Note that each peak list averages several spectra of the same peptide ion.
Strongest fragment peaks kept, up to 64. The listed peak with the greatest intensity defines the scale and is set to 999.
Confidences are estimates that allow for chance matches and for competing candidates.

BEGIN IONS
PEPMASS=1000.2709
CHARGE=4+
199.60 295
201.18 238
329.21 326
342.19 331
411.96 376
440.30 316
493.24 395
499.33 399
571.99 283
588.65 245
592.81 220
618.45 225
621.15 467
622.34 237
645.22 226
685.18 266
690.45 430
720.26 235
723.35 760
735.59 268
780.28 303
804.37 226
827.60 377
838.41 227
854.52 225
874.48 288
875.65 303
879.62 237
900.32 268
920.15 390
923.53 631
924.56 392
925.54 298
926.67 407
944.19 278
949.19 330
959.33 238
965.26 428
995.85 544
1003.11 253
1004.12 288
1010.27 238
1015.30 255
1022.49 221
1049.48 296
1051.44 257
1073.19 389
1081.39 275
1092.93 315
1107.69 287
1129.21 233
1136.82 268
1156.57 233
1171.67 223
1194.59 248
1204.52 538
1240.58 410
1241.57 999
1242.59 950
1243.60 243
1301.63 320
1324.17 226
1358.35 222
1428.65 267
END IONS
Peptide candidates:
#1 NTLVANLSTQLPGWVVASQPLGSAQDTLNVTVTEFNGR (90%)
Mods: none
Molecular formula: C175H281N49O58
Bonds covered: 9 of 37
From protein: Intermembrane transport lipoprotein PqiC (pqiC, P0AB10)
Taxon: Escherichia coli
Residues whose order the peaks leave open: N1-L3, V4-A5, N6-Q19, P20-N29, F35-R38
Assignments:
493.24	y4+
622.34	y5+
723.35	y6+
411.96	y7++
923.53	y8+
1022.49	y9+
1010.27	y19++
329.21	b3+
499.33	b5+
804.37	y7-H2O+
995.85	precursor-H2O++++
924.56	y8+ 13C

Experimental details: Organism of origin: Escherichia coli. For these spectra the fragmentation method was HCD. Fragment m/z values are accurate only to about 0.5.